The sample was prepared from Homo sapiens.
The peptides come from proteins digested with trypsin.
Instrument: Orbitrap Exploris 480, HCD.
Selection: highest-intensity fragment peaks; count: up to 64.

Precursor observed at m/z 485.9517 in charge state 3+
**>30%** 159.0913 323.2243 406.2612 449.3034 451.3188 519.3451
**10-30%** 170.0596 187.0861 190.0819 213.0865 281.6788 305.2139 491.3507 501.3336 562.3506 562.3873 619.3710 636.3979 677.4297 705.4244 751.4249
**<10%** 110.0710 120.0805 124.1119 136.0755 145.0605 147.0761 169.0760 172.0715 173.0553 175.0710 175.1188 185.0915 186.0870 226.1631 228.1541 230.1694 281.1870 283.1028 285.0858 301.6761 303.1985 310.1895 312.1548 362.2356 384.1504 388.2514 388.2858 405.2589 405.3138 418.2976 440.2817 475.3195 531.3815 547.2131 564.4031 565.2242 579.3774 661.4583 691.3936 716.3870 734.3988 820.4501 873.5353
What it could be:
#1 [TMTpro]-TLWN[Deamidated]GQK[TMTpro] (99%)
Modifications: a TMTpro tag on the N-terminus, deamidation on N4 and a TMTpro tag on K7 | Molecular formula: C54[13C]14H108N12[15N]4O18 | Precursor error: -3.1 ppm | Share of listed intensity explained: 58% | Backbone bonds with an ion: 6 of 6 | Protein match: Adenylyl cyclase-associated protein 1 (CAP1, Q01518) | Location: 459-465 | Taxon: Homo sapiens | Measured neutral mass: 1454.833 Da
Interpreted peaks:
145.0605,internal N[Deamidated]G-CO
159.0913,imm. W
173.0553,internal N[Deamidated]G
186.0870,internal GQ
226.1631,y1^2
281.6788,y2-NH3^2
305.2139,cleaved tag
310.1895,y3-NH3^2
406.2612,b1
451.3188,y1
491.3507,a2
501.3336,b2-H2O
519.3451,b2
562.3506,y2-NH3
579.3774,y2
619.3710,y3-NH3
636.3979,y3
677.4297,a3
705.4244,b3
734.3988,y4-NH3
751.4249,y4
820.4501,b4